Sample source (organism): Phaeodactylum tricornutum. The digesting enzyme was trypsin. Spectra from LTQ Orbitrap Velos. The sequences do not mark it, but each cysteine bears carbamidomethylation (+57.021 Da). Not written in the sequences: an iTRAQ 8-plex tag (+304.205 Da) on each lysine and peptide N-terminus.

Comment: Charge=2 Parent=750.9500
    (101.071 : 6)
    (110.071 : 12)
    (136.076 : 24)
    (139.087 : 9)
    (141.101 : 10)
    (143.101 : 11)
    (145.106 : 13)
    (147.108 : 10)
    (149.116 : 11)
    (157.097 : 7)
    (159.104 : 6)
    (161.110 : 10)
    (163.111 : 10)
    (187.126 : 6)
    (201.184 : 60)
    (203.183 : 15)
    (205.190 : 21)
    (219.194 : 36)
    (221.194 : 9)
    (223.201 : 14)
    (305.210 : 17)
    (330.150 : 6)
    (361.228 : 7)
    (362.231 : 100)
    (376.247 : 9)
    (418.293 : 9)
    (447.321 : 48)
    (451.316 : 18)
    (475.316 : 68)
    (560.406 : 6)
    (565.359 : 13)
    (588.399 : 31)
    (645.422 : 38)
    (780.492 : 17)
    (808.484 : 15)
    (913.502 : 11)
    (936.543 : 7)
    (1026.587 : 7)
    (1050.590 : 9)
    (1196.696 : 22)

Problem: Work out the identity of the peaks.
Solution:
y(1)	451.316
y(2)	565.359
y(5)	913.502
y(6)	1026.587
b(1)	362.231
b(2)	475.316
b(3)	588.399
b(4)	645.422
b(5)	808.484
b(6)	936.543
b(7)	1050.590
a(2)	447.321
a(3)	560.406
a(5)	780.492
imm Q	101.071
imm Y	136.076
tag ion	305.210

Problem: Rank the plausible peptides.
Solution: GILGYQNK (confidence 99%)

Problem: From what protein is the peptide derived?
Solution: Triosephosphate isomerase/glyceraldehyde-3-phosphate dehydrogenase (TPI-GapC3, Q9LE93), residues 551 to 558.

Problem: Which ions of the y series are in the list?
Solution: y1, y2, y5 and y6.

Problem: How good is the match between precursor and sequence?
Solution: m/z (calc) = 750.9533; error = -4.5 ppm.

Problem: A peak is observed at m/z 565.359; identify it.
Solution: The peak at m/z 565.359 belongs to y(2), i.e. the last 2 residues (NK), charge 1+.